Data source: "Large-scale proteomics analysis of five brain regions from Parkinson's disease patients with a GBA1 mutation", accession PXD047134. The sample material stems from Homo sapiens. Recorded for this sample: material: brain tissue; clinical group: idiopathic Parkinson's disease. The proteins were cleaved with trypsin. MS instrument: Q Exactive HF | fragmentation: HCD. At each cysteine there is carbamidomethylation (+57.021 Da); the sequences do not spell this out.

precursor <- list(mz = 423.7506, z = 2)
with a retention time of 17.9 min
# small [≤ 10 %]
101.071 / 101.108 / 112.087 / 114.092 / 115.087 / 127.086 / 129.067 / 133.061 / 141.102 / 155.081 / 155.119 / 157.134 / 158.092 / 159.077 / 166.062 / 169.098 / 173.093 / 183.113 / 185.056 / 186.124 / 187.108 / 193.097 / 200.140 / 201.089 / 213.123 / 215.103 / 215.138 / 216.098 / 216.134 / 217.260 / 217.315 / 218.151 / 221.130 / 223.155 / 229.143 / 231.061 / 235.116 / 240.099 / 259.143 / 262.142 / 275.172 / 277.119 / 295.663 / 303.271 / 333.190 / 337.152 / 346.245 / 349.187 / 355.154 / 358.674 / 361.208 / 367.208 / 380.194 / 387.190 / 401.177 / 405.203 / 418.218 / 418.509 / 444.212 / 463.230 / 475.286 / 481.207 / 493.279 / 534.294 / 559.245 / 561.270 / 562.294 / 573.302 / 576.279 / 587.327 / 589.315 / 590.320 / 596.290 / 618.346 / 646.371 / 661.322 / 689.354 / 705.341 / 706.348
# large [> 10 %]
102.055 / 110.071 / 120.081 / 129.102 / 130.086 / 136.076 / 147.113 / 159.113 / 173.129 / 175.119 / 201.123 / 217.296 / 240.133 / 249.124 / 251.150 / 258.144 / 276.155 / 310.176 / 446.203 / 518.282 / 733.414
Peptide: ISKLEEK
How sure: possible, 50%
Also possible: LSKIEEK - possible, 50%
Mass alone cannot separate the I and L versions.
Measured neutral mass: 845.487 Da
Marked peaks (top candidate): 101.108 = K immonium, 102.055 = E immonium, 129.102 = y1-H2O, 130.086 = y1-NH3, 147.113 = y1, 173.129 = a2, 183.113 = b2-H2O, 201.123 = b2, 258.144 = y2-H2O, 276.155 = y2, 367.208 = y6 2+, 387.190 = y3-H2O, 405.203 = y3, 518.282 = y4, 646.371 = y5, 733.414 = y6